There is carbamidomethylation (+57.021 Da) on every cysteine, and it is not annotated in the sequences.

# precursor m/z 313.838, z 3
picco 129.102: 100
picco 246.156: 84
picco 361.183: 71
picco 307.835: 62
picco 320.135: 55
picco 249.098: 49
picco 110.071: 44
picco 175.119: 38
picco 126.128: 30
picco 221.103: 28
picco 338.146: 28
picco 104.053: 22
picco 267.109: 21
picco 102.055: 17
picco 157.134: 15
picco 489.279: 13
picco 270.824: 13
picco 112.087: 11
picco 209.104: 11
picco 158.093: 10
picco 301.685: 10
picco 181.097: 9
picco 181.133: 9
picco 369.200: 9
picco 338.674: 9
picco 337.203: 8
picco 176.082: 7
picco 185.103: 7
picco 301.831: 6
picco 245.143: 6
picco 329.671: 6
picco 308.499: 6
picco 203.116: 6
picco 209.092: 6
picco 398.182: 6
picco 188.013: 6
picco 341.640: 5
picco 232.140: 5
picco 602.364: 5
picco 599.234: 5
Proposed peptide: EHALKDAR
Confidence: confident, 99%
Modified residues: none; Molecular formula: C39H66N14O13; Calculated monoisotopic mass: 938.4934 Da; Backbone bonds with an ion: 7 of 7; Source protein: Keratin, type II cytoskeletal 2 epidermal (KRT2, P35908); Neutral mass: 938.492 Da; Order not shown by the fragments: none
Peak assignments:
102.06 a1
110.07 Imm-H
112.09 Imm-R-NH3
158.09 y1-NH3
175.12 y1
181.10 y3 2+
209.10 int HA
245.14 y4 2+
246.16 y2
249.10 b2-H2O
267.11 b2
270.82 y7 3+
301.69 y5 2+
307.84 precursor-H2O 3+
320.14 b3-H2O
337.20 y6 2+
338.15 b3
338.67 b6-H2O 2+
361.18 y3
489.28 y4
602.36 y5

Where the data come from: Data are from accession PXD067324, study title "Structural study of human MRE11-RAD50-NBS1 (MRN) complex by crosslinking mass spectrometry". The material is from Homo sapiens. Conditions of this sample: material: purified recombinant MRN complex with ATM and DNA; strain: Expi293F (expression host); treatment: BS3 crosslinking with 80 bp dsDNA, ATP and ATM; extract: in-gel trypsin digest. Protein cleavage by trypsin. Instrument for these spectra: Orbitrap Exploris 480. These are deconvoluted peaks, so an ion of higher charge, the precursor included, can appear at its 1+ m/z.